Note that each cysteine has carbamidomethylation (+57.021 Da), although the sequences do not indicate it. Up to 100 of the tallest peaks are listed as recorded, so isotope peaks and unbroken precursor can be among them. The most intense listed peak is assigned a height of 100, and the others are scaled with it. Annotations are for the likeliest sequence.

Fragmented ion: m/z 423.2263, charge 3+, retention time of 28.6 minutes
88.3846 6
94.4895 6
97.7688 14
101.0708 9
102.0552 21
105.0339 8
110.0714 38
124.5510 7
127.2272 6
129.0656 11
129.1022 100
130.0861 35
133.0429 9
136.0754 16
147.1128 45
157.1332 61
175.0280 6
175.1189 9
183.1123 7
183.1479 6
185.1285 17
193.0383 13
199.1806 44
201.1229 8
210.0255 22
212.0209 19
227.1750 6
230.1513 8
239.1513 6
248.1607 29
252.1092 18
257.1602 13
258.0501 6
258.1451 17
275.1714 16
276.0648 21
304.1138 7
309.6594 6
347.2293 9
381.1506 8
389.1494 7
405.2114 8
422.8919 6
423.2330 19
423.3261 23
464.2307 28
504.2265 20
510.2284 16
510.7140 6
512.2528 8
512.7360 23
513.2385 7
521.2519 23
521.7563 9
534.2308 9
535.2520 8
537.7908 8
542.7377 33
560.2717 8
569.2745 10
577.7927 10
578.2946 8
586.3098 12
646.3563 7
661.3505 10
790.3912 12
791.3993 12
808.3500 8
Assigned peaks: y_1-H2O at 129.1022, y_1 at 147.1128, a_2 at 199.1806, immonium H at 110.0714, y_1-NH3 at 130.0861, y_2 at 248.1607, y_8++ at 464.2307, y_9++ at 521.2519, y_9-NH3++ at 512.7360, immonium E at 102.0552, y_7 at 790.3912, y_7 13C at 791.3993, y_10-NH3++ at 569.2745, y_6 at 661.3505, y_10++ at 577.7927, y_9++ 13C at 521.7563, y_3 at 347.2293, int. NHE at 381.1506, y_2-H2O at 230.1513, y_10++ 13C at 578.2946, y_9-NH3++ 13C at 513.2385, b_2 at 227.1750
Peptide call: LINHENAEVTK [high]
Mods: none
Calculated mass: 1266.6568 Da
Bonds covered: 8 of 10
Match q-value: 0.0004
Neutral mass: 1266.657 Da

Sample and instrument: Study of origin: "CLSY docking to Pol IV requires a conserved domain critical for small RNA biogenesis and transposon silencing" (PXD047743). The material is from Arabidopsis thaliana. Recorded for this sample: material: flowers, immunoprecipitated. Enzyme used for proteolysis: trypsin. Acquired on Q Exactive.